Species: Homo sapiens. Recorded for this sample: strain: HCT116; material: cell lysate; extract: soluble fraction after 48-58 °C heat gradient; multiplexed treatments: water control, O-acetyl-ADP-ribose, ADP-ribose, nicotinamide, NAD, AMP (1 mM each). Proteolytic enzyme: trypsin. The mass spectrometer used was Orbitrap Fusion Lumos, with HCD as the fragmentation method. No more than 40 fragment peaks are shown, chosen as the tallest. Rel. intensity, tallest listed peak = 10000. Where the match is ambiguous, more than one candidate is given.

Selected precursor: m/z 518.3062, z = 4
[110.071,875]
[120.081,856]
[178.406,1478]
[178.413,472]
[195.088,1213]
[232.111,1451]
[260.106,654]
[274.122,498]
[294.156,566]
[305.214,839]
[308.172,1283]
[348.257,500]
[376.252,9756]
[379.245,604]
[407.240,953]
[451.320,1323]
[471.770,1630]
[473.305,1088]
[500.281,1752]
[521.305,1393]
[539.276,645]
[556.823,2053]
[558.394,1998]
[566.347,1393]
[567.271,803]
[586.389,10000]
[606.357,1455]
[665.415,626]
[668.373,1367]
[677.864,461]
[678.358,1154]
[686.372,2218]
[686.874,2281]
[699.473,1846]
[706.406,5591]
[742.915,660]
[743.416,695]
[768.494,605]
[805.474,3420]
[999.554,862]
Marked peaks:
mz,ion
110.07,Imm-H
195.09,internal GH
232.11,internal C[Carbamidomethyl]V-CO
260.11,internal C[Carbamidomethyl]V
274.12,internal IC[Carbamidomethyl]
294.16,internal GHV
305.21,cleaved tag
308.17,internal LGH
348.26,a1
376.25,b1
407.24,internal VLGH
451.32,y1
471.77,y6++
473.31,b2
500.28,y7++
556.82,y8++
558.39,a3
586.39,b3
606.36,y9++
677.86,y10-NH3++
686.37,y10++
686.87,y10++ isotope
699.47,b4
706.41,y4
742.92,y11++
743.42,y11++ isotope
805.47,y5
999.55,y7
Interpretation: [TMTpro]-APIIC[Carbamidomethyl]VLGHVD[Dehydrated]TGK[TMTpro] - 45%; else [TMTpro]-APIIC[Carbamidomethyl]VLGHVDT[Dehydrated]GK[TMTpro] - 40%
Taxon: Homo sapiens
Observed mass: 2069.196 Da